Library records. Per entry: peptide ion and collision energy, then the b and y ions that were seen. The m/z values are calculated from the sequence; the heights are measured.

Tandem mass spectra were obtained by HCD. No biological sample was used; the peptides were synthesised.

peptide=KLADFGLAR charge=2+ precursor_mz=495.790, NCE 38
"175.119","24" = y1
"242.186","6" = b2
"246.156","4" = y2
"313.223","3" = b3
"359.240","2" = y3
"416.262","15" = y4
"428.250","3" = b4
"563.330","93" = y5
"678.357","28" = y6
"745.424","1" = b7
"749.394","100" = y7
"862.478","60" = y8

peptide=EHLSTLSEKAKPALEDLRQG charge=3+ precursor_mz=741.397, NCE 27
"267.109","60" = b2
"380.193","40" = b3
"473.283","47" = y4
"499.767","40" = y9^2
"548.785","7" = b10^2
"563.814","13" = y10^2
"612.833","20" = b11^2
"663.380","7" = y12^2
"717.353","13" = y6
"771.418","13" = y14^2
"827.960","13" = y15^2
"830.437","13" = y7
"875.455","13" = b16^2
"878.484","20" = y16^2
"922.000","87" = y17^2
"978.542","100" = y18^2
"998.527","100" = y9
"1096.563","7" = b10
"1126.621","7" = y10
"1197.659","7" = y11

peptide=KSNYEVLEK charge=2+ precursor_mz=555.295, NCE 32
"147.113","52" = y1
"216.134","8" = b2
"276.155","32" = y2
"311.645","1" = b5^2
"330.177","3" = b3
"361.179","1" = b6^2
"389.239","32" = y3
"488.308","23" = y4
"493.241","3" = b4
"617.350","15" = y5
"622.283","17" = b5
"721.352","36" = b6
"780.414","18" = y6
"834.436","26" = b7
"894.457","31" = y7
"963.478","25" = b8
"981.489","100" = y8

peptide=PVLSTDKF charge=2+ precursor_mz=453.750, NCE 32
"166.086","29" = y1
"197.128","100" = b2
"294.181","41" = y2
"310.213","20" = b3
"397.245","5" = b4
"409.208","17" = y3
"510.256","18" = y4
"597.288","44" = y5
"613.319","11" = b6
"710.372","75" = y6
"809.440","34" = y7

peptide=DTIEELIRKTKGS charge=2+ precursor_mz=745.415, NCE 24
"106.050","1" = y1
"217.082","7" = b2
"291.166","17" = y3
"330.166","3" = b3
"392.214","9" = y4
"459.209","6" = b4
"516.314","9" = y9^2
"520.309","7" = y5
"580.835","10" = y10^2
"588.251","7" = b5
"600.335","6" = b10^2
"637.377","15" = y11^2
"664.383","100" = b11^2
"676.410","12" = y6
"687.901","33" = y12^2
"692.893","36" = b12^2
"701.335","7" = b6
"789.494","11" = y7
"902.578","8" = y8
"970.520","6" = b8
"1031.621","8" = y9
"1098.615","6" = b9
"1160.663","8" = y10
"1199.663","8" = b10

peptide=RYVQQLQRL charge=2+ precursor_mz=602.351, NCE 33
"132.102","13" = y1
"274.153","15" = b4^2
"288.203","13" = y2
"320.172","10" = b2
"338.182","18" = b5^2
"394.724","8" = b6^2
"416.262","14" = y3
"419.240","32" = b3
"458.754","4" = b7^2
"529.346","15" = y4
"536.804","95" = b8^2
"547.299","56" = b4
"657.404","23" = y5
"675.357","100" = b5
"785.463","45" = y6
"788.441","80" = b6
"884.531","58" = y7
"916.500","70" = b7
"1047.595","83" = y8

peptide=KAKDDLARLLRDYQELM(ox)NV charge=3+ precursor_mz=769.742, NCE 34
"118.086","36" = y1
"200.139","31" = b2
"232.129","49" = y2
"328.234","18" = b3
"379.165","18" = y3
"443.261","5" = b4
"558.288","18" = b5
"640.893","8" = b11^2
"671.372","21" = b6
"698.407","74" = b12^2
"742.409","15" = b7
"779.939","10" = b13^2
"843.968","36" = b14^2
"875.469","21" = y14^2
"908.489","100" = b15^2
"932.983","15" = y15^2
"965.031","85" = b16^2
"990.496","15" = y16^2
"1038.549","33" = b17^2
"1054.544","33" = y17^2
"1090.062","31" = y18^2
"1095.570","15" = b18^2

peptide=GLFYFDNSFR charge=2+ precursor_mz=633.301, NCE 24
"171.113","12" = b2
"175.119","3" = y1
"318.181","42" = b3
"322.187","4" = y2
"393.182","2" = y6^2
"409.219","5" = y3
"474.714","7" = y7^2
"481.245","7" = b4
"523.262","11" = y4
"548.248","34" = y8^2
"628.313","3" = b5
"638.289","36" = y5
"785.358","100" = y6
"948.421","78" = y7
"1095.489","27" = y8

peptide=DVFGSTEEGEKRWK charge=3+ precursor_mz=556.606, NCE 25
"215.103","17" = b2
"362.171","2" = b3
"581.796","2" = y9^2
"625.312","6" = y10^2
"653.823","34" = y11^2
"727.357","100" = y12^2

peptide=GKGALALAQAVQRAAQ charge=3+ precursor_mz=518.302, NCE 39
"147.076","47" = y1
"186.124","18" = b2
"218.114","12" = y2
"243.145","4" = b3
"249.655","3" = b6^2
"289.151","2" = y3
"306.197","7" = b7^2
"314.182","14" = b4
"336.693","4" = y6^2
"341.716","7" = b8^2
"427.266","19" = b5
"445.252","37" = y4
"498.303","90" = b6
"528.301","2" = y10^2
"573.310","100" = y5
"611.388","63" = b7
"672.379","96" = y6
"682.425","26" = b8
"743.416","100" = y7
"810.483","15" = b9
"871.474","24" = y8
"881.520","11" = b10
"942.512","11" = y9
"1055.596","1" = y10

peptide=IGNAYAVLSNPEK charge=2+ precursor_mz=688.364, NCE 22
"147.113","9" = y1
"171.113","11" = b2
"276.155","3" = y2
"285.156","44" = b3
"356.193","79" = b4
"373.208","47" = y3
"487.251","43" = y4
"510.772","2" = y9^2
"519.256","51" = b5
"574.283","78" = y5
"590.293","25" = b6
"603.312","13" = y11^2
"631.822","5" = y12^2
"687.367","96" = y6
"689.362","23" = b7
"786.436","70" = y7
"802.446","16" = b8
"857.473","100" = y8
"889.478","7" = b9
"1003.521","7" = b10
"1020.536","77" = y9
"1091.573","16" = y10
"1205.616","6" = y11
"1229.616","3" = b12
"1262.638","11" = y12

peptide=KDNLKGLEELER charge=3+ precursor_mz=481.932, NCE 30
"175.119","29" = y1
"244.129","7" = b2
"304.162","19" = y2
"328.690","2" = b6^2
"358.172","5" = b3
"385.232","10" = b7^2
"394.711","2" = y6^2
"417.246","38" = y3
"449.753","5" = b8^2
"471.256","17" = b4
"487.269","29" = y8^2
"514.275","5" = b9^2
"543.811","12" = y9^2
"546.288","64" = y4
"599.351","14" = b5
"600.833","26" = y10^2
"656.373","7" = b6
"658.346","100" = y11^2
"675.331","69" = y5
"788.415","12" = y6
"845.436","71" = y7
"973.531","14" = y8